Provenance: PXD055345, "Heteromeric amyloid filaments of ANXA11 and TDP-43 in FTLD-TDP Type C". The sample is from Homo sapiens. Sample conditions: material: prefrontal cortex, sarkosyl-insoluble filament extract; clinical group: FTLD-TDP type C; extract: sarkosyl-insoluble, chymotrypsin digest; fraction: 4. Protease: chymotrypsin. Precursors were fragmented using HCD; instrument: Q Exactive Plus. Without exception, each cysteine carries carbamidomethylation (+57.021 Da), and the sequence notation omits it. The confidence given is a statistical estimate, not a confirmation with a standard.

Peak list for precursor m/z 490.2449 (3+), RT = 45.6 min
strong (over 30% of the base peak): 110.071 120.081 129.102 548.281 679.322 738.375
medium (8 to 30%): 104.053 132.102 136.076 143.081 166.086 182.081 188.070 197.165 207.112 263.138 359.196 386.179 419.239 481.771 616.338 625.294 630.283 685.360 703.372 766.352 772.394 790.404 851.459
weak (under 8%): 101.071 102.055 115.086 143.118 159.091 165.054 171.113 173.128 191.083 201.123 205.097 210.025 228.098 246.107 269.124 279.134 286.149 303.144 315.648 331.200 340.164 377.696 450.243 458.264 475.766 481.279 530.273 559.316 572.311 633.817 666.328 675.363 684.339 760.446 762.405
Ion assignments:
* 102.055 = imm(E)
* 104.053 = imm(M)
* 120.081 = imm(F)
* 166.086 = y1
* 173.128 = internal VT-CO
* 201.123 = internal VT
* 228.098 = internal TGS-H2O
* 246.107 = internal TGS
* 263.138 = y2
* 286.149 = internal ER
* 340.164 = y5 2+
* 419.239 = y3
* 530.273 = y4-H2O
* 548.281 = y4
* 559.316 = b5
* 616.338 = b6
* 633.817 = y11 2+
* 679.322 = y5
* 684.339 = y12 2+
* 685.360 = b7-H2O
* 703.372 = b7
* 762.405 = a8
* 766.352 = y6
* 772.394 = b8-H2O
* 790.404 = b8
Peptide matches:
1. TTRVTGSSMERPF (0.99)
Theoretical neutral mass: 1467.7140 Da; Precursor error: -0.8 ppm; Share of listed intensity explained: 45%; Protein's organism: Homo sapiens; Neutral mass: 1467.713 Da; Residues the ladder does not order: R3-T5